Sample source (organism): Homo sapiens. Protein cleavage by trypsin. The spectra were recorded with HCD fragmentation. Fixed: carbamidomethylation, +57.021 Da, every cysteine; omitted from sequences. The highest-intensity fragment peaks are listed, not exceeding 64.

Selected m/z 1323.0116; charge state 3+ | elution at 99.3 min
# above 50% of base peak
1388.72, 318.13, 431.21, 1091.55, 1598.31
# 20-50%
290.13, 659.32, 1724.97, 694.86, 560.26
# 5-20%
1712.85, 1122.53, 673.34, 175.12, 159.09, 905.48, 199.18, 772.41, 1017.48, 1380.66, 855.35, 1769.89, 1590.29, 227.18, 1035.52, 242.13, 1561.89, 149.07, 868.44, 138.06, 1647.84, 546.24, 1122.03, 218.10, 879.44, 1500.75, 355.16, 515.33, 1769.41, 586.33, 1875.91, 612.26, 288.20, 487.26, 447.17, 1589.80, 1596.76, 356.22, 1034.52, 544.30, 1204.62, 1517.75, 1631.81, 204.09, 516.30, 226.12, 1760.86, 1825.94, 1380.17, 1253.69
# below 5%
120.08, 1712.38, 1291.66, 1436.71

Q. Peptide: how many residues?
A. Number of residues: 33.

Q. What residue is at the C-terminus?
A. R = arginine.

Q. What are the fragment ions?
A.
m/z 175.12: y(1)
m/z 288.20: y(2)
m/z 515.33: y(4)
m/z 905.48: y(7)
m/z 1034.52: y(8)
m/z 1091.55: y(9)
m/z 1204.62: y(10)
m/z 1291.66: y(11)
m/z 1388.72: y(12)
m/z 694.86: y(12) 2+
m/z 1517.75: y(13)
m/z 1631.81: y(14)
m/z 1760.86: y(15)
m/z 1122.03: y(19) 2+
m/z 1598.31: y(27) 2+
m/z 1647.84: y(28) 2+
m/z 1712.38: y(29) 2+
m/z 318.13: b(2)
m/z 431.21: b(3)
m/z 544.30: b(4)
m/z 673.34: b(5)
m/z 772.41: b(6)
m/z 1561.89: b(13)
m/z 1724.97: b(14)
m/z 1500.75: y(13)-NH3
m/z 1589.80: y(27)-NH3 2+
m/z 290.13: a(2)
m/z 516.30: a(4)
m/z 199.18: internal-LI-CO
m/z 226.12: internal-PQ
m/z 227.18: internal-LI
m/z 355.16: internal-PQE
m/z 356.22: internal-LIE
m/z 487.26: internal-MLIE
m/z 612.26: internal-PQEQE
m/z 120.08: immonium F
m/z 159.09: immonium W
m/z 1122.53: y(19) 2+ isotope
m/z 1590.29: y(27)-NH3 2+ isotope

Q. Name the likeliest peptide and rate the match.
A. WMLIEVPVQRPVLYPQEQENEPSIGEFNEQVLR [0.99]

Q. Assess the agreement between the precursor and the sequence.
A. m/z (calc) = 1323.0068; error = +3.6 ppm.

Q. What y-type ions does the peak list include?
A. y1, y2, y4, y7, y8, y9, y10, y11, y12, y13, y14, y15, y19, y27, y28 and y29.